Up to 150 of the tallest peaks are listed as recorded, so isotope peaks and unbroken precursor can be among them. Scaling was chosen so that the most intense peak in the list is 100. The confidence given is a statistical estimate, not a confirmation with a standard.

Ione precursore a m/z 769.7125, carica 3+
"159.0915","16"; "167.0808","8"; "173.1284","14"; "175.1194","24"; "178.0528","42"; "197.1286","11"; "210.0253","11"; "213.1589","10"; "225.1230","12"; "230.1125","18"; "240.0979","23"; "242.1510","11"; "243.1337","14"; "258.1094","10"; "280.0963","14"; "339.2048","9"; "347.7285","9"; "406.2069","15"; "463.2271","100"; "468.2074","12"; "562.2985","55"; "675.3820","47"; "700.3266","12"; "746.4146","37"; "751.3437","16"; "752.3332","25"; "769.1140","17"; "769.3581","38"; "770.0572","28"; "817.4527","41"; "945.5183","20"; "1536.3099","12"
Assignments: 175.1194 [y(1) +R], 406.2069 [y(4) +SGS], 463.2271 [y(5) +G], 562.2985 [y(6) +V], 675.3820 [y(7) +L], 746.4146 [y(8) +A], 817.4527 [y(9) +A], 945.5183 [y(10) +Q], 213.1589 [internal-LV], 225.1230 [internal-EL-H2O], 230.1125 [internal-EQ-CO], 240.0979 [internal-EQ-H2O], 243.1337 [internal-EL], 258.1094 [internal-EQ]
Putative peptide: YSNNGAALAELEEQAALVGSGSR (high, 90%)
Mods: none
Formula: C96H155N29O37
Calculated mass: 2306.1139 Da
Error: +0.8 ppm
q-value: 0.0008
Observed mass: 2306.116 Da

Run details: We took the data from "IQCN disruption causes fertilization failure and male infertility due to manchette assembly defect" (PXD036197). The sample was prepared from Mus musculus. Proteins were cut into peptides with trypsin. Data were collected on Q Exactive HF. The peak lists were processed by MaxQuant, which moves fragments of known charge to their 1+ m/z.